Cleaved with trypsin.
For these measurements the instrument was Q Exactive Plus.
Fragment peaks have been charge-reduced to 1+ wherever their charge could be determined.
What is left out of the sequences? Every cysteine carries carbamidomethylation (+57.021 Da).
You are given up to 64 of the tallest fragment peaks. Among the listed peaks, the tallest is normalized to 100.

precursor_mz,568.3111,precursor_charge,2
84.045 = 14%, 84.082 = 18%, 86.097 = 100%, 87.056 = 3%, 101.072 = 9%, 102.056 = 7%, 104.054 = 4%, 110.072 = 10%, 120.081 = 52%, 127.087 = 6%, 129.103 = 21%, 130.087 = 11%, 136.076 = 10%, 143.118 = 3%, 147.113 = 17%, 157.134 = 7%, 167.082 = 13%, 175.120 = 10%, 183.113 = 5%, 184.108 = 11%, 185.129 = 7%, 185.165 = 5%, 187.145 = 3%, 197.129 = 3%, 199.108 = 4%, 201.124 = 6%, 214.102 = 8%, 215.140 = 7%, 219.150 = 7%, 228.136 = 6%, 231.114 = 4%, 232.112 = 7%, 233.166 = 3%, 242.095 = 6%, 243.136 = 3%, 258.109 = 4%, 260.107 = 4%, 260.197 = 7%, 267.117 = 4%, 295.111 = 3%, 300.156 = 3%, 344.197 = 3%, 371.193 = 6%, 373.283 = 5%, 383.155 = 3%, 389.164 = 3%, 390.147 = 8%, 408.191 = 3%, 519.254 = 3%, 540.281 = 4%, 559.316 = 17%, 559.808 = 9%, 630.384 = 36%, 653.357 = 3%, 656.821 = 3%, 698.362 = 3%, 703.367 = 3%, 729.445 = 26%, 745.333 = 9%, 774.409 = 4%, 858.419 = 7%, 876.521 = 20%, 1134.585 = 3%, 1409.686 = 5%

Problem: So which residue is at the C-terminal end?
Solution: Lysine [K].

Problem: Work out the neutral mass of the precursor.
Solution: 1134.608 Da [(m/z − 1.00728) × 2].

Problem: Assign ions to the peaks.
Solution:
- 147.113: y1
- 260.197: y2
- 373.283: y3
- 630.384: y6
- 729.445: y7
- 876.521: y8
- 260.107: b2
- 129.103: y1-18
- 130.087: y1-17
- 242.095: b2-18
- 389.164: b3-18
- 390.147: b3-17
- 745.333: b7-18
- 858.419: b8-18
- 101.072: a1
- 232.112: a2
- 215.140: internal-EL-28
- 228.136: internal-VAG
- 243.136: internal-EL
- 258.109: internal-AGE
- 300.156: internal-GEL
- 371.193: internal-AGEL
- 84.045: imm E-18
- 84.082: imm K-17
- 86.097: imm L/I
- 102.056: imm E
- 104.054: imm M
- 120.081: imm F

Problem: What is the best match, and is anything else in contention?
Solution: QMFVAGELLK (high, 99%)